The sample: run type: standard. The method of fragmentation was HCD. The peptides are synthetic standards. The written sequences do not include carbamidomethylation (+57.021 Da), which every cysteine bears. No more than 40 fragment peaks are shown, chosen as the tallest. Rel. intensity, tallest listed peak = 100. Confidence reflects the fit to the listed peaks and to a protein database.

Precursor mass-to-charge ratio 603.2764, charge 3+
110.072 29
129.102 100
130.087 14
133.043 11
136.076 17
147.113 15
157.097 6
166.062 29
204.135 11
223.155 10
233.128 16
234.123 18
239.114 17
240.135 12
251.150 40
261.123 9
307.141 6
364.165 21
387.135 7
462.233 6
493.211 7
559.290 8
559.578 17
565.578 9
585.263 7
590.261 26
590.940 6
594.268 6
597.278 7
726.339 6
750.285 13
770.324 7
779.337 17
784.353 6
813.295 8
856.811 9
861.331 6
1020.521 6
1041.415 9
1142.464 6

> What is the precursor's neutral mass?
With 1.00728 as the proton mass, (m/z − 1.00728) × 3 = 1806.807 Da.

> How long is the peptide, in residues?
15 residues long.

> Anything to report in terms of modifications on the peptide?
No modifications to list.

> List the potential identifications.
IHTGEKTYQCPECGK
Reliability: confident

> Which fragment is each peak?
Imm-H 110.07
y1-H2O 129.10
y1-NH3 130.09
Imm-C(cam) 133.04
Imm-Y 136.08
y1 147.11
y2 204.14
a2 223.16
int. HT 239.11
b2 251.15
y3 364.17
int. CPE 387.14
y4 493.21
y14+++ 565.58
y5 590.26
prec-H2O+++ 597.28
y6 750.29
y13++ 779.34
y7-NH3 861.33
y8 1041.42
y9 1142.46